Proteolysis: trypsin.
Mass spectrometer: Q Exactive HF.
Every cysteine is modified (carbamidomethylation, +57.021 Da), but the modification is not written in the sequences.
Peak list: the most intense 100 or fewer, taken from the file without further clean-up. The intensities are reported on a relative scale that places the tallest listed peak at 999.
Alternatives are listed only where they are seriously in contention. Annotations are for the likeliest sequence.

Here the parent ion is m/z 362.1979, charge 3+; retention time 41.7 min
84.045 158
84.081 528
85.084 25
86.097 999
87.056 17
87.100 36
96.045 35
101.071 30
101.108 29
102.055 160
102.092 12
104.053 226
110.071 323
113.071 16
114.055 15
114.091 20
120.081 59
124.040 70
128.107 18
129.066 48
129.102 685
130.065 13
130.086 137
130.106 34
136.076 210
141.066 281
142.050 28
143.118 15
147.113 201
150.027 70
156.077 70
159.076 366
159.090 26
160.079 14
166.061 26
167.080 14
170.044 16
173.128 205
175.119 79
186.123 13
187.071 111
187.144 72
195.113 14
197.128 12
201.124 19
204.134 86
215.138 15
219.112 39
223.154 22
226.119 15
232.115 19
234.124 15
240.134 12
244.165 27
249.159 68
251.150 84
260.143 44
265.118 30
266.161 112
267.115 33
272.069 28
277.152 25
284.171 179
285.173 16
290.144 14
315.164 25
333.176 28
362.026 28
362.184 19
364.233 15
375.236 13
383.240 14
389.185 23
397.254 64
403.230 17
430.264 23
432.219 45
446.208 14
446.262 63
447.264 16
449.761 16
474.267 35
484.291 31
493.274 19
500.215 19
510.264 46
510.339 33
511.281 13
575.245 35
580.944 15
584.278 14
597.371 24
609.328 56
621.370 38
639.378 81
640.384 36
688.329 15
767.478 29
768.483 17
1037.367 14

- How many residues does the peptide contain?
  Length: 9 residues.

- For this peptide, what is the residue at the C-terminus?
  It is lysine (K).

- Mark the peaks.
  [(84.045, "immonium E-H2O"), (84.081, "immonium K-NH3"), (85.084, "immonium K-NH3 isotope"), (86.097, "immonium L/I"), (87.100, "immonium L/I isotope"), (101.108, "immonium K"), (102.055, "immonium E"), (104.053, "immonium M"), (110.071, "immonium H"), (129.102, "y1-H2O"), (130.086, "y1-NH3"), (130.106, "y1-H2O isotope"), (147.113, "y1"), (159.076, "a2"), (160.079, "a2 isotope"), (187.071, "b2"), (266.161, "y2-H2O"), (284.171, "y2"), (285.173, "y2 isotope"), (364.233, "internal LLH"), (375.236, "y6-H2O++"), (389.185, "internal EMK"), (397.254, "y3"), (446.208, "b4"), (449.761, "y7++"), (493.274, "internal ELLH"), (510.339, "y4"), (575.245, "b5"), (621.370, "y5-H2O"), (639.378, "y5"), (640.384, "y5 isotope"), (688.329, "b6"), (767.478, "y6"), (768.483, "y6 isotope")]

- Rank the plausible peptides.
  * GEMKELLHK (confidence 0.99)

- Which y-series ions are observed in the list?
  y1, y2, y3, y4, y5, y6 and y7.